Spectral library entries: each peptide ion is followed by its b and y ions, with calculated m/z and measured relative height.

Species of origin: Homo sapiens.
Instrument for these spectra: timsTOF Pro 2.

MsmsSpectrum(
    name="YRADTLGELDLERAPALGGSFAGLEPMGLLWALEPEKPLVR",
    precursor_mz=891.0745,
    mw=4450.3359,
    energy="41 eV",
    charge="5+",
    mass_to_charge=np.array([1181.0953, 838.5145, 766.8888, 1350.6851, 1151.6783, 484.3242, 1080.6411, 387.2714, 720.3675, 576.3428, 925.0239, 942.9943, 1074.5979, 624.3170, 669.3824, 1043.5319, 989.5452, 506.2358, 612.4191, 1450.8417, 371.2345, 1117.0660, 1134.5426, 971.5051, 1110.1165, 777.3890, 1302.1587, 1376.6692, 1620.9471, 886.4523, 1337.7576, 1563.9258]),
    int=np.array([100, 98, 97, 97, 96, 88, 84, 82, 79, 78, 73, 69, 69, 63, 60, 60, 57, 52, 45, 40, 37, 37, 37, 36, 36, 34, 31, 16, 16, 15, 15, 15]),
    assignment=["b(23)++", "y(7)", "b(13)++", "b(26)++", "y(10)", "y(4)", "y(9)", "y(3)", "b(6)", "y(10)++", "y(16)++", "b(17)++", "y(19)++", "b(11)++", "y(11)++", "b(20)++", "y(17)++", "b(4)", "y(5)", "y(12)", "y(6)++", "b(21)++", "b(10)", "b(18)++", "y(20)++", "b(7)", "b(25)++", "b(12)", "y(14)", "b(16)++", "y(11)", "y(13)"]
)

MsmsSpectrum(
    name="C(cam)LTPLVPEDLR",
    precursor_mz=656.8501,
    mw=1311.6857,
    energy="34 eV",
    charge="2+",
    mass_to_charge=np.array([629.3253, 938.5306, 728.3937, 472.2224, 375.1697, 684.3749, 274.1220, 1039.5782, 403.2299, 841.4778, 1025.4972, 288.2030, 1152.6624, 585.3065]),
    int=np.array([100, 58, 52, 44, 38, 38, 30, 30, 26, 14, 13, 6, 6, 5]),
    assignment=["y(5)", "y(8)", "y(6)", "b(4)", "b(3)", "b(6)", "b(2)", "y(9)", "y(3)", "y(7)", "b(9)", "y(2)", "y(10)", "b(5)"]
)

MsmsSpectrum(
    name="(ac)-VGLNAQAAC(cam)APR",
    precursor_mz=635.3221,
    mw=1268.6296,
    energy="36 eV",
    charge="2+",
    mass_to_charge=np.array([645.3137, 773.3723, 503.2395, 272.1717, 1128.5579, 844.4094, 574.2766, 958.4523, 1071.5364]),
    int=np.array([100, 54, 41, 30, 30, 29, 24, 24, 11]),
    assignment=["y(6)", "y(7)", "y(4)", "y(2)", "y(11)", "y(8)", "y(5)", "y(9)", "y(10)"]
)

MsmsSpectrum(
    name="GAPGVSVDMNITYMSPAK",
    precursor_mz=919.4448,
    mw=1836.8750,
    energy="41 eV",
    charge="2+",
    mass_to_charge=np.array([402.2347, 683.3359, 797.3862, 382.2085, 315.2027, 910.4703, 696.3385, 1142.5510, 283.1401, 1155.5537, 1041.5034, 1270.5806, 1612.7710, 469.2405, 533.2752, 1024.5132, 1555.7495, 814.3763, 1369.6490, 568.3090, 1456.6810]),
    int=np.array([100, 86, 76, 72, 70, 63, 62, 51, 50, 45, 43, 38, 36, 34, 34, 29, 29, 16, 16, 14, 13]),
    assignment=["y(4)", "b(8)", "y(7)", "b(5)", "y(3)", "y(8)", "y(6)", "b(12)", "b(4)", "y(10)", "b(11)", "y(11)", "y(15)", "b(6)", "y(5)", "y(9)", "y(14)", "b(9)", "y(12)", "b(7)", "y(13)"]
)

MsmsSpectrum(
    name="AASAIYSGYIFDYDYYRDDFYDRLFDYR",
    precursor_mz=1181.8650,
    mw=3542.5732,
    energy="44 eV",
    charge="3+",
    mass_to_charge=np.array([1603.7063, 1010.4598, 577.2980, 1003.9552, 338.1823, 1143.0004, 435.2350, 705.3279, 1259.5942, 1484.1484]),
    int=np.array([100, 98, 88, 88, 83, 75, 56, 31, 23, 22]),
    assignment=["b(26)++", "b(17)++", "b(6)", "y(14)++", "y(2)", "y(16)++", "y(6)++", "y(10)++", "b(12)", "y(22)++"]
)

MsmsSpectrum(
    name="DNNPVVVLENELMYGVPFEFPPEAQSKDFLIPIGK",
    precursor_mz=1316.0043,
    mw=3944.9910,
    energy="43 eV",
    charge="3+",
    mass_to_charge=np.array([787.5076, 230.0771, 639.3097, 414.2711, 851.4622, 1604.8174]),
    int=np.array([100, 75, 66, 52, 20, 20]),
    assignment=["y(7)", "b(2)", "b(6)", "y(4)", "b(8)", "y(28)++"]
)

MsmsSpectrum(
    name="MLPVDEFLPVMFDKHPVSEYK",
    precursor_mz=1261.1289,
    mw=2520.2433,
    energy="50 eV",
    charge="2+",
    mass_to_charge=np.array([722.3719, 832.3909, 945.4750, 987.5258, 1249.6212]),
    int=np.array([100, 64, 35, 33, 30]),
    assignment=["y(6)", "b(7)", "b(8)", "y(8)", "y(10)"]
)

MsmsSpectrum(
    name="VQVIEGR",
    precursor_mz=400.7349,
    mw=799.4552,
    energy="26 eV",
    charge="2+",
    mass_to_charge=np.array([474.2671, 573.3355, 361.1830, 701.3940, 232.1404]),
    int=np.array([100, 63, 45, 19, 10]),
    assignment=["y(4)", "y(5)", "y(3)", "y(6)", "y(2)"]
)

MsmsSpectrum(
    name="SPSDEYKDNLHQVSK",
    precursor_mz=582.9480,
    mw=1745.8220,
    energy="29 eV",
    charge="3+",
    mass_to_charge=np.array([461.2718, 356.2110, 680.8464, 413.2325, 516.1936, 234.1448, 781.8759, 387.1510, 940.4847]),
    int=np.array([100, 61, 55, 37, 25, 23, 23, 21, 11]),
    assignment=["y(4)", "y(6)++", "y(11)++", "y(7)++", "b(5)", "y(2)", "y(13)++", "b(4)", "y(8)"]
)

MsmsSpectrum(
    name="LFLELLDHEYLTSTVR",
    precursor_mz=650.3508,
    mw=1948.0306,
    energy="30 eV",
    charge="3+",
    mass_to_charge=np.array([788.4043, 616.3705, 844.9464, 261.1598, 610.7990, 1105.5636, 676.3988, 563.3148, 918.4805, 1220.5906, 553.2855, 968.5048, 462.2671, 503.2864, 723.8830, 729.4545, 839.4622, 1386.7303]),
    int=np.array([100, 82, 77, 65, 63, 63, 58, 42, 40, 39, 35, 23, 21, 12, 12, 12, 11, 10]),
    assignment=["y(13)++", "b(5)", "y(14)++", "b(2)", "y(10)++", "y(9)", "y(6)", "y(5)", "y(15)++", "y(10)", "y(9)++", "y(8)", "y(4)", "b(4)", "y(12)++", "b(6)", "y(7)", "b(11)"]
)

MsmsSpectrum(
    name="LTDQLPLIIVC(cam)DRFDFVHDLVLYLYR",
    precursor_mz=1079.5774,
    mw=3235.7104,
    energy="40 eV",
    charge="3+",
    mass_to_charge=np.array([571.3086, 1066.0251, 668.3614, 1390.2538, 1092.0696, 1023.5400, 1333.7118, 458.2245, 614.3297, 1511.7966, 727.4138, 645.8639, 1206.1250, 1007.6136, 1285.1854, 776.9116, 781.4454, 1172.1013, 894.5295, 826.4822, 451.2664, 939.5662, 1228.6434]),
    int=np.array([100, 86, 54, 46, 40, 38, 37, 36, 34, 30, 29, 25, 25, 24, 24, 20, 19, 19, 19, 9, 8, 8, 8]),
    assignment=["b(5)", "y(16)++", "b(6)", "y(22)++", "b(18)++", "b(17)++", "y(21)++", "b(4)", "y(4)", "y(24)++", "y(5)", "y(10)++", "b(20)++", "b(9)", "y(20)++", "y(12)++", "b(7)", "y(18)++", "b(8)", "y(6)", "y(3)", "y(7)", "y(19)++"]
)

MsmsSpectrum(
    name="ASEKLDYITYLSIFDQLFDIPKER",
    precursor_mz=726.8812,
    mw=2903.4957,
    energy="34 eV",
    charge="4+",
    mass_to_charge=np.array([529.2980, 573.3193, 880.4431, 529.3093, 1021.5201, 1384.6995, 644.3250, 807.3883, 757.4203, 920.4724, 760.9090, 1297.6675, 511.2637, 860.9670, 460.7398, 1145.6313, 1184.5834, 592.7953, 704.3670, 642.3933, 1497.7836, 1017.5728, 1407.7267, 432.2565, 904.4887, 804.4250, 1260.6583]),
    int=np.array([100, 95, 87, 80, 79, 79, 75, 75, 69, 64, 61, 56, 49, 46, 44, 41, 39, 38, 36, 34, 34, 20, 20, 18, 18, 16, 16]),
    assignment=["b(5)", "y(9)++", "b(15)++", "y(4)", "b(9)", "b(12)", "b(6)", "b(7)", "y(6)", "b(8)", "y(12)++", "b(11)", "b(9)++", "y(14)++", "b(8)++", "y(9)", "b(10)", "b(10)++", "y(11)++", "y(5)", "b(13)", "y(8)", "y(11)", "y(3)", "y(7)", "y(13)++", "y(10)"]
)

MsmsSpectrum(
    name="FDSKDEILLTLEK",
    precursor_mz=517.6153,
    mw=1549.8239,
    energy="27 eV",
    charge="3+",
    mass_to_charge=np.array([302.1892, 948.4673, 644.8716, 835.3832, 593.2566, 716.4553, 603.3712, 389.2395, 478.2296, 490.2871, 722.2991]),
    int=np.array([100, 70, 68, 58, 51, 29, 26, 11, 11, 11, 11]),
    assignment=["y(5)++", "b(8)", "y(11)++", "b(7)", "b(5)", "y(6)", "y(5)", "y(3)", "b(4)", "y(4)", "b(6)"]
)